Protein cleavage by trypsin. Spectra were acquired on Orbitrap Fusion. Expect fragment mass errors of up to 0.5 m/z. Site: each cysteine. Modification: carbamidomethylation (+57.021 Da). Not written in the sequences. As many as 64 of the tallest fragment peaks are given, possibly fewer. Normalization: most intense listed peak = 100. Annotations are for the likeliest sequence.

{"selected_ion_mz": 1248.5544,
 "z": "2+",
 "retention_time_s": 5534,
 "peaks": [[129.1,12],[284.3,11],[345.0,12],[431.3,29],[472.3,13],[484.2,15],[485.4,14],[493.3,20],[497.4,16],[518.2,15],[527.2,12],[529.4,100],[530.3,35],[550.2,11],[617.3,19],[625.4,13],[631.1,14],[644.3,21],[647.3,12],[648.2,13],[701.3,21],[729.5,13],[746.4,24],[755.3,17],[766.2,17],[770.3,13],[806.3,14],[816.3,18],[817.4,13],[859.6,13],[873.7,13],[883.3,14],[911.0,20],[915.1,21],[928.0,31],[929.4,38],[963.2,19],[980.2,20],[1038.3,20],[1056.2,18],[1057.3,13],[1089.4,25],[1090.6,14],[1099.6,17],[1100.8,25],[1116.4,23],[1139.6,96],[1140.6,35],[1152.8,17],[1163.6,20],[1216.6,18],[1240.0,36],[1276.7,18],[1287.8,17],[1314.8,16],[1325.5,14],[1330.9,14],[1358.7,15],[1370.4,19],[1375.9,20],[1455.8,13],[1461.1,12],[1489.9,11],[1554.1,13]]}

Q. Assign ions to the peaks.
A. 529.4 is y5 | 644.3 is y6 | 701.3 is y7 | 816.3 is y8 | 929.4 is y9 | 1139.6 is y11 | 1325.5 is y13 | 431.3 is b4 | 617.3 is b6 | 1056.2 is b9 | 129.1 is y1-H2O | 284.3 is b3-H2O | 746.4 is b7-H2O | 1038.3 is b9-H2O | 1240.0 is prec-H2O 2+ | 1057.3 is b9 M+1 | 1140.6 is y11 M+1

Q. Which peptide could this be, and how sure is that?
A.
1. DGEEVSFYEDGEPILDGDPGDLK (confidence 99%)